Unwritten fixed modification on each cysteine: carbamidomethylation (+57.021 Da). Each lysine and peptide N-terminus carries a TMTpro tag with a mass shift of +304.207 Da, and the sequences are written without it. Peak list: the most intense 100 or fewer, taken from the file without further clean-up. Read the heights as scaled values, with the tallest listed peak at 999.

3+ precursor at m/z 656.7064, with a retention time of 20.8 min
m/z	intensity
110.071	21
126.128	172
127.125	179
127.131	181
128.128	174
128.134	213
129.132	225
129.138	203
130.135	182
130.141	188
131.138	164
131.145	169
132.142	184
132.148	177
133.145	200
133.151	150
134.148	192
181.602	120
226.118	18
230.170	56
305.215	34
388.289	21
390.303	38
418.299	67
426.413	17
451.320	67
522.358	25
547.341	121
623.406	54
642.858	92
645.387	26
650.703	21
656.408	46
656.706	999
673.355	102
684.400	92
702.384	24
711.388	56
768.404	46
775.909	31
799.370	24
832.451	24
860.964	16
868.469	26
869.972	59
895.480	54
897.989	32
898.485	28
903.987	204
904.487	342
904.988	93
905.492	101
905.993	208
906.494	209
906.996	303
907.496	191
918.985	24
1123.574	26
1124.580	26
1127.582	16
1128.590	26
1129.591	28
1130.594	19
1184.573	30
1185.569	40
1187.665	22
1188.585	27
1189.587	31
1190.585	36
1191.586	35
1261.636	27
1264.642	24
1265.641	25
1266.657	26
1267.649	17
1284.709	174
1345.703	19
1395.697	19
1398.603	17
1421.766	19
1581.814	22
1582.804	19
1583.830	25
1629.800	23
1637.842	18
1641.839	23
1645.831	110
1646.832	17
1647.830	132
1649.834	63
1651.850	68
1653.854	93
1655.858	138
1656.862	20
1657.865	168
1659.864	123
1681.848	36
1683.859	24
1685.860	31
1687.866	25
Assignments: 656.706 precursor 3+, 129.132 reporter ion, 128.134 reporter ion, 129.138 reporter ion, 133.145 reporter ion, 134.148 reporter ion, 130.141 reporter ion, 132.142 reporter ion, 130.135 reporter ion, 127.131 reporter ion, 127.125 reporter ion, 132.148 reporter ion, 1284.709 y10, 128.128 reporter ion, 126.128 reporter ion, 131.145 reporter ion, 131.138 reporter ion, 133.151 reporter ion, 547.341 b2, 673.355 b10 2+, 642.858 y10 2+, 684.400 b3, 451.320 y1, 418.299 b1, 711.388 y11 2+, 623.406 y3, 390.303 a1, 305.215 intact tag, 775.909 y12 2+, 522.358 y2, 702.384 y11-H2O 2+, 1187.665 y9, 110.071 imm H, 650.703 precursor-H2O 3+, 1421.766 y11, 1345.703 b10
Call: IEHPGLSIGDTAK + a sodium ion in place of a proton (+21.982 Da) (site open)
P(correct): 0.90
Competing matches: -
Taxon: Mus musculus; Observed mass: 1967.097 Da

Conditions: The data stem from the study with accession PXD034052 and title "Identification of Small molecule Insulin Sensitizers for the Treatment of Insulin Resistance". The sample derives from Mus musculus. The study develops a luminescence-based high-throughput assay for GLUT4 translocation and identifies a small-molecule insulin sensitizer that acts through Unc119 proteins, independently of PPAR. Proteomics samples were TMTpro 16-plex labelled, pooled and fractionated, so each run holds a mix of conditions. Sample conditions: multiplex: pooled TMTpro-16plex channels of mixed experimental conditions. Peptides were generated by digestion with trypsin. Instrument: Orbitrap Eclipse; fragmentation: HCD.